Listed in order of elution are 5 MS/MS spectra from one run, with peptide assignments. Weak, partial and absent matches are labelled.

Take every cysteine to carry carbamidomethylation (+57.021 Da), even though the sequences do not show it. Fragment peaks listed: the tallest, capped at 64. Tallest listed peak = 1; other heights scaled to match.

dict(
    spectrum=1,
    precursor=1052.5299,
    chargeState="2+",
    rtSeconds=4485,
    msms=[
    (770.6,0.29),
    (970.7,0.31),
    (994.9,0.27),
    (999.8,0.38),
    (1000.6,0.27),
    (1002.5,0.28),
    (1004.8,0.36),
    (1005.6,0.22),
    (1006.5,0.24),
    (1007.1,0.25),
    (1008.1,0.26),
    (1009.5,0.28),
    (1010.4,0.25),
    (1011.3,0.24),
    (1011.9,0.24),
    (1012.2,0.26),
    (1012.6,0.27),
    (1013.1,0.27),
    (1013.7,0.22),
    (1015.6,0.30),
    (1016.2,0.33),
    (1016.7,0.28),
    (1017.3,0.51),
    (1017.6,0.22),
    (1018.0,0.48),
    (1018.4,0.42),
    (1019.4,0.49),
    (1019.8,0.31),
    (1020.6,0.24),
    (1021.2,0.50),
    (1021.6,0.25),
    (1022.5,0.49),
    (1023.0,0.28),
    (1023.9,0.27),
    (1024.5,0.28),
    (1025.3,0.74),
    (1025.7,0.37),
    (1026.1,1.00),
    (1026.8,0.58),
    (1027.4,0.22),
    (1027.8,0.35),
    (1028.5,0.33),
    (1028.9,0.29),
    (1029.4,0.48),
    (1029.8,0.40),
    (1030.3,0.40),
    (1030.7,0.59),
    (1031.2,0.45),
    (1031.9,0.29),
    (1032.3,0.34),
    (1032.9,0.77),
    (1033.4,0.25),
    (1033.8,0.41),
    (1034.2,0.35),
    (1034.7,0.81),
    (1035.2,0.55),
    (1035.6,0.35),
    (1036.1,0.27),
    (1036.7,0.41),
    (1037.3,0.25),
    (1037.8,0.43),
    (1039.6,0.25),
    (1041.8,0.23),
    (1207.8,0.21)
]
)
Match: TNDEAGDGTTTATVLAQAIVR
Confidence: 50%
Competing matches: something else (50%)
Fragment annotation: 770.6 y7+; 970.7 y9+; 1041.8 y10+

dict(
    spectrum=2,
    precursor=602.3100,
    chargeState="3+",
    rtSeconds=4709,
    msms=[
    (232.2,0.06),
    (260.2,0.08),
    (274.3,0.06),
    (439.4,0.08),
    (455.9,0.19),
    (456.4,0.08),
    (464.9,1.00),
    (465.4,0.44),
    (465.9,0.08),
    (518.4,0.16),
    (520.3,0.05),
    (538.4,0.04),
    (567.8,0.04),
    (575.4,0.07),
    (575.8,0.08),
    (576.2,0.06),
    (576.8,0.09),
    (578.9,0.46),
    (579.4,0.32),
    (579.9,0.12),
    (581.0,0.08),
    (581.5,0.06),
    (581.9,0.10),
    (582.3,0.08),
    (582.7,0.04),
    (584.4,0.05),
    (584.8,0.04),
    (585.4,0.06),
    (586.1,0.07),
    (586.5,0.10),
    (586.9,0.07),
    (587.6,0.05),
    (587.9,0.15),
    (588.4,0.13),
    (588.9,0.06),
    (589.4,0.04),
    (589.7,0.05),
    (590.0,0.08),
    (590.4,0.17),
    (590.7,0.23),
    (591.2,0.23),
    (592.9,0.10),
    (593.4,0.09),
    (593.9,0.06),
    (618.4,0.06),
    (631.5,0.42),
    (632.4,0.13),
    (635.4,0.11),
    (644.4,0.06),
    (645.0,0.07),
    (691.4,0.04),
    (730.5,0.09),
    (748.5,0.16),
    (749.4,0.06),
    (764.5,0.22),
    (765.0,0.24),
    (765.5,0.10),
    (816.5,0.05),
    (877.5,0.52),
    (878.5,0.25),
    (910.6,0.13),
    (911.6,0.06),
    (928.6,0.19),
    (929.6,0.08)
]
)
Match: CVFLDLEPTVIDEVR
Confidence: 99%
Competing matches: none
Modified residues: only the fixed ones; Elemental formula: C80H129N19O26S
Fragment annotation: 232.2 a2+; 260.2 b2+; 274.3 y2+; 439.4 b7++; 455.9 y8-H2O++; 464.9 y8++; 518.4 y4+; 520.3 b4+; 538.4 b9++; 578.9 b10-H2O++; 586.1 y10++; 587.9 b10++; 631.5 y5+; 632.4 y5+ 13C; 635.4 b5+; 730.5 y6+; 748.5 b6+; 749.4 b6+ 13C; 764.5 y13-H2O++; 877.5 b7+; 878.5 b7+ 13C; 910.6 y8-H2O+; 928.6 y8+; 929.6 y8+ 13C

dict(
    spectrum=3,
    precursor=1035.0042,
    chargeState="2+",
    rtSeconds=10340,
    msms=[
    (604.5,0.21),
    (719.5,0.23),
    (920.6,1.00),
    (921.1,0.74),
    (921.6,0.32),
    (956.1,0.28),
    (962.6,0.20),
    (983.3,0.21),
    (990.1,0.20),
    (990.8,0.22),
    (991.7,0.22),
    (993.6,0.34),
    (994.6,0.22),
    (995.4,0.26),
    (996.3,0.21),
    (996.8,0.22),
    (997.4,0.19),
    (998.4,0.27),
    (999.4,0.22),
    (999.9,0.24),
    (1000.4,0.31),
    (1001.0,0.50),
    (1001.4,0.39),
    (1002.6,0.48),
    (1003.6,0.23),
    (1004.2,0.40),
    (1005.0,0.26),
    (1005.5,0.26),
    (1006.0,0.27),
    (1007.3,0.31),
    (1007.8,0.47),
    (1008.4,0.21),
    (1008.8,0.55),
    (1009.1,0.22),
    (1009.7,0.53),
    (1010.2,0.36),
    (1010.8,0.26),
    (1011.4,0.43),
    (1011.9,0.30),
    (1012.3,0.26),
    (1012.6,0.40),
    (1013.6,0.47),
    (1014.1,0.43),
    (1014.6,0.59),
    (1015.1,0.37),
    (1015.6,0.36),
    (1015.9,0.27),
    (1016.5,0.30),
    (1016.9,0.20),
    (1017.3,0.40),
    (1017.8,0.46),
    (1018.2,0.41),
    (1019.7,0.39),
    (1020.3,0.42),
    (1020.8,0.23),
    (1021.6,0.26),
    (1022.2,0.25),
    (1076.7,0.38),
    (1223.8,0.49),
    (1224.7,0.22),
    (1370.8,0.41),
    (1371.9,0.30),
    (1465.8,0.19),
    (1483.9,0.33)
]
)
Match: SAAPCVLFFDELDSIGTAR
Confidence: 90%
Competing matches: none
Modified residues: only the fixed ones; Elemental formula: C91H141N23O30S
Fragment annotation: 604.5 y6+; 719.5 y7+; 920.6 y16++; 956.1 y17++; 993.6 b9+; 994.6 b9+ 13C; 1076.7 y10+; 1223.8 y11+; 1224.7 y11+ 13C; 1370.8 y12+; 1371.9 y12+ 13C; 1465.8 b13+; 1483.9 y13+

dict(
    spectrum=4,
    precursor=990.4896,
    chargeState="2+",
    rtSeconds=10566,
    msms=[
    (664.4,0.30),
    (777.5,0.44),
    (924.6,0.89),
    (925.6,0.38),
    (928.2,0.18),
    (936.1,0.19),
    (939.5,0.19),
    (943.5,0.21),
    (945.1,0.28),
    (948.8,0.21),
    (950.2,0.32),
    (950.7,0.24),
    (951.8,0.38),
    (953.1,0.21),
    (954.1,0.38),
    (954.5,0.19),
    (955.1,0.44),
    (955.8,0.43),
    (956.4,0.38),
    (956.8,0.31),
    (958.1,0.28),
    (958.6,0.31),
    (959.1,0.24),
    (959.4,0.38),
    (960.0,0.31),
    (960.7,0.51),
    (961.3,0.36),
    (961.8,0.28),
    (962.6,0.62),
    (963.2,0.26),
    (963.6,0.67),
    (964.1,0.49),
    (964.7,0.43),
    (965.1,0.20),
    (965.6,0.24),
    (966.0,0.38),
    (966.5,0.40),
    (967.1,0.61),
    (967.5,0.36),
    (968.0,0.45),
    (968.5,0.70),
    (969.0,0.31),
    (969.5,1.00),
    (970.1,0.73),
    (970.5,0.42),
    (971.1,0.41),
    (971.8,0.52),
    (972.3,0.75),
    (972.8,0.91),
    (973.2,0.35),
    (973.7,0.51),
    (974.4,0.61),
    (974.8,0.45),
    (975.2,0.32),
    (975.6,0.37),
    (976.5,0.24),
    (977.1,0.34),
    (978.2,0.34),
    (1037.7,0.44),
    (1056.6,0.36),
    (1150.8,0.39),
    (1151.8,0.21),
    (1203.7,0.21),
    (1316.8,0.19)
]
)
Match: DEENQDVLLFIDNIFR
Confidence: 90%
Competing matches: none
Modified residues: none; Elemental formula: C88H134N22O30
Fragment annotation: 664.4 y5+; 777.5 y6+; 924.6 y7+; 925.6 y7+ 13C; 943.5 b8+; 1037.7 y8+; 1056.6 b9+; 1150.8 y9+; 1151.8 y9+ 13C; 1203.7 b10+; 1316.8 b11+

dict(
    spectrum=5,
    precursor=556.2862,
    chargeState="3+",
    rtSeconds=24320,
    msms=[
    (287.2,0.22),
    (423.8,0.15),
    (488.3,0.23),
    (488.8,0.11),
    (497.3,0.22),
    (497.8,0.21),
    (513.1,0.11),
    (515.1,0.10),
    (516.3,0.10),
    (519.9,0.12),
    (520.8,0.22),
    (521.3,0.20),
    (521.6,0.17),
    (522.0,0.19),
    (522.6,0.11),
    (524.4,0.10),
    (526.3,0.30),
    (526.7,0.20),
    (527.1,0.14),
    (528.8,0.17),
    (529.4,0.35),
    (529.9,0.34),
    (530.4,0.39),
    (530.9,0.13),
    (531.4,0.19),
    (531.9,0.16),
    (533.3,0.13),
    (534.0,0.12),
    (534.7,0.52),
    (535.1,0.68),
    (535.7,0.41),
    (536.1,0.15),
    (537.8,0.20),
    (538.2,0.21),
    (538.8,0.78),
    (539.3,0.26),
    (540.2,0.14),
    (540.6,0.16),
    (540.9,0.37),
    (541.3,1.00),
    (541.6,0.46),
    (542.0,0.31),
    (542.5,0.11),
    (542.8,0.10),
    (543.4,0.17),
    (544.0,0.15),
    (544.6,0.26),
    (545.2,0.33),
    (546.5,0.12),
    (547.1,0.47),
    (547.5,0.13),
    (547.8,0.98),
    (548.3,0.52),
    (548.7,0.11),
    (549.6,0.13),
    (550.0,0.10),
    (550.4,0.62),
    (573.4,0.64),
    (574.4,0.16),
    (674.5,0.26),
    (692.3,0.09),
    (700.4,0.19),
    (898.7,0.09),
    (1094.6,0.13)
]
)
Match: LHFFM(ox)PGFTPLTSR
Confidence: 90%
Competing matches: none
Modified residues: oxidation on M5; Elemental formula: C79H115N19O19S
Fragment annotation: 423.8 b7++; 488.3 y9++ or b8-H2O++; 497.3 b8++; 545.2 b4+; 547.8 b9++; 550.4 prec-H2O+++; 573.4 y5+; 574.4 y5+ 13C; 674.5 y6+; 692.3 b5+; 1094.6 b9+

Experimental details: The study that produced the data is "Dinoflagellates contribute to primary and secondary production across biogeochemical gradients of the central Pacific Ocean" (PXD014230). Metaproteomic study of protist (especially dinoflagellate) metabolism along a meridional transect of the central Pacific Ocean spanning oligotrophic to equatorial upwelling waters. Particulate biomass was collected by large-volume in situ pumps at several stations and depths from 20 to 1,900 m. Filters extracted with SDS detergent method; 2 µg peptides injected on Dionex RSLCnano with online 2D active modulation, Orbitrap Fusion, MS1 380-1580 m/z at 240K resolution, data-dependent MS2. enzyme=trypsin. Source instrument: Orbitrap Fusion. Low-resolution MS/MS; allow 0.5 m/z on fragment masses.